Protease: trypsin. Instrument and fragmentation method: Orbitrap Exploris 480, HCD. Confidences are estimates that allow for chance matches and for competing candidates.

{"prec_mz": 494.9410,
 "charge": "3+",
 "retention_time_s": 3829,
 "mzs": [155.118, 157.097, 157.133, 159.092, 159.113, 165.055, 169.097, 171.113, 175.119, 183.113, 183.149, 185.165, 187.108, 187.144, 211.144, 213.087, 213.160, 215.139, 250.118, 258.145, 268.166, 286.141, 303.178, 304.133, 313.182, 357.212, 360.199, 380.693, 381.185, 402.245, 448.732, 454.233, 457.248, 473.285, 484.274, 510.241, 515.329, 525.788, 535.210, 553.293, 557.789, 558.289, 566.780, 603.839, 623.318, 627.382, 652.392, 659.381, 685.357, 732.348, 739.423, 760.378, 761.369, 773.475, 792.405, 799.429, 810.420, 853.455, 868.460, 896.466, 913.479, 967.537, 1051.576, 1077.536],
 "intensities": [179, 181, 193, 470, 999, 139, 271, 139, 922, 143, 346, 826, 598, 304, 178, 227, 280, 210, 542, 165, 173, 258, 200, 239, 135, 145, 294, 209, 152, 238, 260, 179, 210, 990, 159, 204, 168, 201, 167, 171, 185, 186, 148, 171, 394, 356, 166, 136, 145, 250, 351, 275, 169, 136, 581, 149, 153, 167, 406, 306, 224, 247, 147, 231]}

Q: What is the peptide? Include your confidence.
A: IVGVM[Oxidation]VESHLVAGR
Confidence: very high, 99%

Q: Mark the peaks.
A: {"y1": 175.12, "a2": 185.17, "b2": 213.16, "y3": 303.18, "internal GVM[Oxidation]": 304.13, "y4": 402.25, "y13+++": 457.25, "y9++": 484.27, "y5": 515.33, "y10-CH4SO++": 525.79, "y10++": 557.79, "y10++ 13C": 558.29, "y6": 652.39, "y13++": 685.36, "y7": 739.42, "y8": 868.46, "y9": 967.54}